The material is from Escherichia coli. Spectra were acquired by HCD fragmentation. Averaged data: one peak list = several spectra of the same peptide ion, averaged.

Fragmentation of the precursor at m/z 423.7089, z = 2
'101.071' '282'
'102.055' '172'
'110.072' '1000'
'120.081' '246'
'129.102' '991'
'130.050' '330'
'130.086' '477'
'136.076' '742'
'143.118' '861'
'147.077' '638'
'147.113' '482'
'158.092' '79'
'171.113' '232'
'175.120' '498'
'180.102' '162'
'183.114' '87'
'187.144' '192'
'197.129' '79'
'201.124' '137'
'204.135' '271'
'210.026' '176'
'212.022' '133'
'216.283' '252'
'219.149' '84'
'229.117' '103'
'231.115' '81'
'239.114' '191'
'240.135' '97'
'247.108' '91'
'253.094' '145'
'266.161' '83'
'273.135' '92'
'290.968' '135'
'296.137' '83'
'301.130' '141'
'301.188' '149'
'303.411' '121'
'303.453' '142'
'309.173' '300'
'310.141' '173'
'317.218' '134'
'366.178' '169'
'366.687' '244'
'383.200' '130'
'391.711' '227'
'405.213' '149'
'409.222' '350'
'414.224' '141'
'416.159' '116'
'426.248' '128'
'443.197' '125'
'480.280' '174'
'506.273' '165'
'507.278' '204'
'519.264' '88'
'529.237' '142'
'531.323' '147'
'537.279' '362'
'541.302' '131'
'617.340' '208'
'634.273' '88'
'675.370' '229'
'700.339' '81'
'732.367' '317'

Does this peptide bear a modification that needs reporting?
No, nothing to report.

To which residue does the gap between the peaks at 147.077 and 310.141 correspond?
Observed difference: 163.064. Matching residue: tyrosine (Y). Residue mass: 163.063.

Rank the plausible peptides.
#1 HTGIQYQ 0.98

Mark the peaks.
| m/z | ion |
|---|---|
| 101.07 | imm. Q |
| 110.07 | imm. H |
| 130.05 | y1-NH3 |
| 136.08 | imm. Y |
| 147.08 | y1 |
| 239.11 | b2 |
| 296.14 | b3 |
| 310.14 | y2 |
| 405.21 | IQY internal |
| 409.22 | b4 |
| 519.26 | b5-H2O |
| 537.28 | b5 |
| 700.34 | b6 |

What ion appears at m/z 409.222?
The peak at m/z 409.222 is the ion b4, which here means the first 4 residues (HTGI), charge 1+.